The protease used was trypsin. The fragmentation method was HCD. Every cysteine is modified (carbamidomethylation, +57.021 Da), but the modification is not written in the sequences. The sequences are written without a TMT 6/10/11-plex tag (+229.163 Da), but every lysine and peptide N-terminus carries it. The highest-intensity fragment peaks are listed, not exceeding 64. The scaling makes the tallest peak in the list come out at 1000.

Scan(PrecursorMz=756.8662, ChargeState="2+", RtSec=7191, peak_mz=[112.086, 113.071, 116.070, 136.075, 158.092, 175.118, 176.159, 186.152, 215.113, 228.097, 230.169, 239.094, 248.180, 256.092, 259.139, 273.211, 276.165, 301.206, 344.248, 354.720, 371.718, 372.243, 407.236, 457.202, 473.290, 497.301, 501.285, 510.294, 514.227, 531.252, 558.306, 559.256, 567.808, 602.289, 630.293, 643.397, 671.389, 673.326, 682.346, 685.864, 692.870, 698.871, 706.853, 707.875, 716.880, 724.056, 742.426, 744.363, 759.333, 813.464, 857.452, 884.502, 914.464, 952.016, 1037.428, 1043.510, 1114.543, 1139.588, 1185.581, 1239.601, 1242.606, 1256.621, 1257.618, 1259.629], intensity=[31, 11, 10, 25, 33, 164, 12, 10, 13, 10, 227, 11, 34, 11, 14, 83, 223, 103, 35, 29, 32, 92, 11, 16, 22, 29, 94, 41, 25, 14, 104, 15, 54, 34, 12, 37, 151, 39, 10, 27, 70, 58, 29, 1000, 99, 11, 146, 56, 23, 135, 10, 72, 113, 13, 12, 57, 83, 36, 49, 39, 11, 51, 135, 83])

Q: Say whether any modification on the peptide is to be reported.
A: Yes, it is modified: phosphorylation on S10.

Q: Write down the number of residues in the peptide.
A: 13 residues long.

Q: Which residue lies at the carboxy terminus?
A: That is arginine (R).

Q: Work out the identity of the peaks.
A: [(175.118, "y1 +R"), (276.165, "y2 +T"), (301.206, "b1 +A"), (372.243, "b2 +A"), (501.285, "b3 +E"), (558.306, "b4 +G"), (671.389, "b5 +L"), (742.426, "b6 +A"), (813.464, "b7 +A"), (884.502, "b8 +A"), (158.092, "y1-NH3"), (259.139, "y2-NH3"), (531.252, "y5-H3PO4"), (602.289, "y6-H3PO4"), (673.326, "y7-H3PO4"), (744.363, "y8-H3PO4"), (857.452, "y9-H3PO4"), (914.464, "y10-H3PO4"), (1043.510, "y11-H3PO4"), (1114.543, "y12-H3PO4"), (1139.588, "b11-H3PO4"), (273.211, "a1"), (344.248, "a2"), (473.290, "a3"), (643.397, "a5"), (707.875, "precursor-H3PO4++"), (112.086, "immonium R-NH3"), (230.169, "tag ion")]

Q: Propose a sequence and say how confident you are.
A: AAEGLAAAGS(ph)ETR
Probability correct: 99%

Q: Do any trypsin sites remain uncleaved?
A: No.

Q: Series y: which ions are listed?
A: y1 and y2.